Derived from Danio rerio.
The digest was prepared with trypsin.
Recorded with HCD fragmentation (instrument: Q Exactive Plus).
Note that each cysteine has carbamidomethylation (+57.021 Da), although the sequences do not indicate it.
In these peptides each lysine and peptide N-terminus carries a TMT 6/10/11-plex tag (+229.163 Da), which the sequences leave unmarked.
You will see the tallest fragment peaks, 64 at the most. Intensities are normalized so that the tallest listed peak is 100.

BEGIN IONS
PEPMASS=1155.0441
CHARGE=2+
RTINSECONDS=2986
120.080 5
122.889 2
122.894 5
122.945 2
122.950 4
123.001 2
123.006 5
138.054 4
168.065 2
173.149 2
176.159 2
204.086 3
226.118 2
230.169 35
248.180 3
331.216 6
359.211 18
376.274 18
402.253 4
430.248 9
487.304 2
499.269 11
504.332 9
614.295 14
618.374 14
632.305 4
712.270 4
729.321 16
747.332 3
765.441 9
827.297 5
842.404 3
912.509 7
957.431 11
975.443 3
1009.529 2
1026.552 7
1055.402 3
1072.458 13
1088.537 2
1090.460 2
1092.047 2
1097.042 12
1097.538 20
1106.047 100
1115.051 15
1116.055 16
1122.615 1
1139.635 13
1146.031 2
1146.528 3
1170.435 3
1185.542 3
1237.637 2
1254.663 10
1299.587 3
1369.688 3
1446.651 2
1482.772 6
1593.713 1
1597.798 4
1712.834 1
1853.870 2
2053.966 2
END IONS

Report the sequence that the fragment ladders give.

The precursor at m/z 1155.0441, charge 2+, has a neutral mass of 2308.074 Da.

The y ladder begins at 19.018 (water plus a proton) and is read from the C-terminus:
y1 376.274: +357.256 = K(+229.16)
y2 504.332: +128.058 = Q
y3 618.374: +114.042 = N
y4 765.441: +147.067 = F
y5 912.509: +147.068 = F
y6 1026.552: +114.043 = N
y7 1139.635: +113.083 = L/I
y8 1254.663: +115.028 = D
y9 1369.688: +115.025 = D
y10 1482.772: +113.084 = L/I
y11 1597.798: +115.026 = D
y12 1712.834: +115.036 = D
What remains between the final y ion and the whole peptide (MH+)? 596.25 = a stretch of undetermined residues

The b-ion series, read from the N-terminus, with a start of 1.007 (one proton):
b1 359.211: +358.204 = E with the terminal +229.16
b2 430.248: +71.037 = A
b ion 712.270: +282.022 = a stretch of undetermined residues
b ion 827.297: +115.027 = D
b ion 1055.402: +228.105 = a gap consistent with D + L/I, or E + V, or M + P, or N + N
b ion 1170.435: +115.033 = D

The complement of y 1712.834 lies 167.01 from b 430.248: S(+79.97)

The matching sequence is EAS(ph)DDLDDLNFFNQK, which has a calculated mass of 2308.067 Da. The ladders do not distinguish L from I.

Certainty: very strong
Identified fragments: 1106.047 precursor-H3PO4^2; 230.169 tag ion; 376.274 y1; 359.211 b1; 729.321 b5-H3PO4; 618.374 y3; 614.295 b4-H3PO4; 1139.635 y7; 1072.458 b8-H3PO4; 957.431 b7-H3PO4; 499.269 b3-H3PO4; 1254.663 y8; 504.332 y2; 430.248 b2; 765.441 y4; 912.509 y5; 1026.552 y6; 1482.772 y10; 331.216 a1; 120.080 Imm-F; 827.297 b5; 1597.798 y11; 402.253 a2; 712.270 b4; 1369.688 y9; 1170.435 b8; 1146.528 precursor-NH3^2; 1185.542 b9-H3PO4; 1299.587 b10-H3PO4; 1055.402 b7; 842.404 b6-H3PO4; 1146.031 precursor-H2O^2; 1446.651 b11-H3PO4; 487.304 y2-NH3; 1237.637 y8-NH3; 1009.529 y6-NH3; 1122.615 y7-NH3; 1712.834 y12; 1593.713 b12-H3PO4